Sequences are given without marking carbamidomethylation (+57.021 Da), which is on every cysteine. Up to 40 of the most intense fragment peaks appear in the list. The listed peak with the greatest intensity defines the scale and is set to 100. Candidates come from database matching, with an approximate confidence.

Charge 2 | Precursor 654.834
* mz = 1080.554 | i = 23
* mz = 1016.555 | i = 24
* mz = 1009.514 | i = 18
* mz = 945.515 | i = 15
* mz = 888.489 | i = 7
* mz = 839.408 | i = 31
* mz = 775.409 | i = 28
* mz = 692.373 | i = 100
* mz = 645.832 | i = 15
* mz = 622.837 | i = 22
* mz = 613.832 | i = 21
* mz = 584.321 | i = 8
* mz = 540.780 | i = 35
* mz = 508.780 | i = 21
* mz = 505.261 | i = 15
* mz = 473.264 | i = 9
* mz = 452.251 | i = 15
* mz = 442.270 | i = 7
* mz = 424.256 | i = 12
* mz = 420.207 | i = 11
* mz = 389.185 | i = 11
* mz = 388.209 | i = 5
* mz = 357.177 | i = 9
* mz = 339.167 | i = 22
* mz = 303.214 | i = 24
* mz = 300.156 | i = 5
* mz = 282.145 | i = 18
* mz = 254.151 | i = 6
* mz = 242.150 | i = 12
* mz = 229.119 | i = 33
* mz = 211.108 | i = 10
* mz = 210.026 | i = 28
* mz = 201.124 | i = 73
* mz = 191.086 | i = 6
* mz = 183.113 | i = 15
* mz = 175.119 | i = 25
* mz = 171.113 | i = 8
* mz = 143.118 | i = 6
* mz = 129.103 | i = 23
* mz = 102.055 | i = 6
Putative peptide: EVAGLM(ox)PYEKR
Certainty: 0.99
Modified residues: oxidation on M6
Formula: C57H93N15O18S
Matched intensity: 84%
Protein's organism: Ectocarpus siliculosus
Precursor neutral mass: 1307.653 Da
Order not shown by the fragments: E1-V2, P7-E9
Matched peaks: {"175.119": "y1", "303.214": "y2", "692.373": "y5", "839.408": "y6", "420.207": "y6++", "1009.514": "y8", "505.261": "y8++", "1080.554": "y9", "540.780": "y9++", "229.119": "b2", "300.156": "b3", "357.177": "b4", "775.409": "y6-CH4SO", "388.209": "y6-CH4SO++", "888.489": "y7-CH4SO", "945.515": "y8-CH4SO", "473.264": "y8-CH4SO++", "1016.555": "y9-CH4SO", "508.780": "y9-CH4SO++", "211.108": "b2-H2O", "282.145": "b3-H2O", "339.167": "b4-H2O", "452.251": "b5-H2O", "102.055": "a1", "201.124": "a2", "622.837": "precursor-CH4SO++", "645.832": "precursor-H2O++", "143.118": "int. VA-CO", "171.113": "int. VA", "242.150": "int. AGL", "389.185": "int. AGLM(ox)"}

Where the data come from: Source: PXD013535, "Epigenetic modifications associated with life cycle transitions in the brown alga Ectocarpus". The sample under study is from Ectocarpus siliculosus. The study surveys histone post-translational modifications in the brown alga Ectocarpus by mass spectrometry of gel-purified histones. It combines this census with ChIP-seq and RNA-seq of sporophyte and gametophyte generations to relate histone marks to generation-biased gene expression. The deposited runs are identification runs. Experimental condition: strain: Ec32; material: histones from isolated nuclei; extract: acid-extracted histones, SDS-PAGE gel band, protease digest. Digested with trypsin. Peptides were fragmented with HCD and the spectra were recorded on Q Exactive HF-X.